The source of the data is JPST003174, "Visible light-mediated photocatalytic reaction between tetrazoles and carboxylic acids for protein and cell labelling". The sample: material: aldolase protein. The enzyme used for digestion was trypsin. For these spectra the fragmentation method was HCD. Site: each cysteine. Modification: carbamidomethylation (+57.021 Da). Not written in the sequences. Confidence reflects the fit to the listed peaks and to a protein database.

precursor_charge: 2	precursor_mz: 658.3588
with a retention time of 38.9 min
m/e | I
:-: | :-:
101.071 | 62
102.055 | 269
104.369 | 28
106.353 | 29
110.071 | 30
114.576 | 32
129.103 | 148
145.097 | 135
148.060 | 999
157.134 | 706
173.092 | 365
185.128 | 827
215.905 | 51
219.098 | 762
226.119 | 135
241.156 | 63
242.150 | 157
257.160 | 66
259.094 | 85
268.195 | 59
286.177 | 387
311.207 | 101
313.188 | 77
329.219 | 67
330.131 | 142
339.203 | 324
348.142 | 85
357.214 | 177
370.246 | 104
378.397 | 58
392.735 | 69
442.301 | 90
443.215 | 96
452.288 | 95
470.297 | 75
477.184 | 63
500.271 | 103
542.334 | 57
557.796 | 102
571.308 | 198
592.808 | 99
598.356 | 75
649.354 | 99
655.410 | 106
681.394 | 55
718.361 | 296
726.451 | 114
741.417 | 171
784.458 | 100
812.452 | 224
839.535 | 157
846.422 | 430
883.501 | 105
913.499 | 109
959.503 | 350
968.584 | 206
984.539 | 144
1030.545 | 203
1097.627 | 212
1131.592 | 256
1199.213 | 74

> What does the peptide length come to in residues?
12 residues in total.

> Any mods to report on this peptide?
No.

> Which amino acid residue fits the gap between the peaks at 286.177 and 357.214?
The gap is 71.037, which matches alanine (A), residue mass 71.037.

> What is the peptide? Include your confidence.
{"LATALQKLEEAE": 0.99}

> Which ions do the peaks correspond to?
imm Q = 101.071 | imm E = 102.055 | AT-28 internal = 145.097 | y1 = 148.060 | a2 = 157.134 | AT internal = 173.092 | b2 = 185.128 | y2 = 219.098 | LQ internal = 242.150 | QK internal = 257.160 | EE internal = 259.094 | b3 = 286.177 | ALQ internal = 313.188 | a4 = 329.219 | y3-18 = 330.131 | b4-18 = 339.203 | y3 = 348.142 | b4 = 357.214 | LQK internal = 370.246 | a5 = 442.301 | LEEA internal = 443.215 | b5-18 = 452.288 | b5 = 470.297 | y4 = 477.184 | KLEE internal = 500.271 | y11-18^2 = 592.808 | b6 = 598.356 | precursor-18^2 = 649.354 | y6 = 718.361 | b7 = 726.451 | b8 = 839.535 | y7 = 846.422 | y8 = 959.503 | b9 = 968.584 | y9 = 1030.545 | b10 = 1097.627 | y10 = 1131.592

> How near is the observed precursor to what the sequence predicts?
Error 0.0 ppm vs. calculated m/z 658.3588.